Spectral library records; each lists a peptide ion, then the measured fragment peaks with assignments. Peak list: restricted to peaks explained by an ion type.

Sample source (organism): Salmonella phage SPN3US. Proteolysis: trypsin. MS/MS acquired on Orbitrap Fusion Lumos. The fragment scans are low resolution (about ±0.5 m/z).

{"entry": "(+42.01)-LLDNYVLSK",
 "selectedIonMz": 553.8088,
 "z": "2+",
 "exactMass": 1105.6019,
 "mz": [128.25,136.24,147.17,234.18,241.26,251.24,269.19,347.31,384.24,446.31,498.22,609.36,661.26,723.37,838.37,839.38,951.46],
 "y": [100,9,10,16,37,6,6,24,6,11,5,7,7,12,46,5,18],
 "ann": ["a1","immonium Y","y1","y2","a2","b2-18","b2","y3","b3","y4","b4","y5","b5","y6","y7","y7+i","y8"]}
Reliability: 85%

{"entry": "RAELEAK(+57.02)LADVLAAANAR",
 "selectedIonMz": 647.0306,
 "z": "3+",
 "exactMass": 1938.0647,
 "mz": [129.12,157.06,175.14,300.11,329.20,343.16,357.14,360.19,431.26,470.35,471.22,502.22,520.40,568.74,571.36,573.22,574.28,577.73,599.32,642.27,652.33,670.29,686.28,687.23,785.38,855.41,900.43,901.35,971.47,972.60,1084.52],
 "y": [9,8,16,13,7,7,9,7,16,27,7,44,18,6,10,80,9,100,37,15,8,44,83,35,42,22,45,10,50,9,15],
 "ann": ["a1","y1-18","y1","b5^2","a3","y3-17","b3","y3","y4","b4","b4+i","y5","b9^2","b10-18^2","y16^3 or a5","y6","y6+i","b10^2","b5","a6","b6-18","b6","y7","y7+i","y8","b7","y9","y9+i","y10","y10+i","y11"]}
Reliability: 90%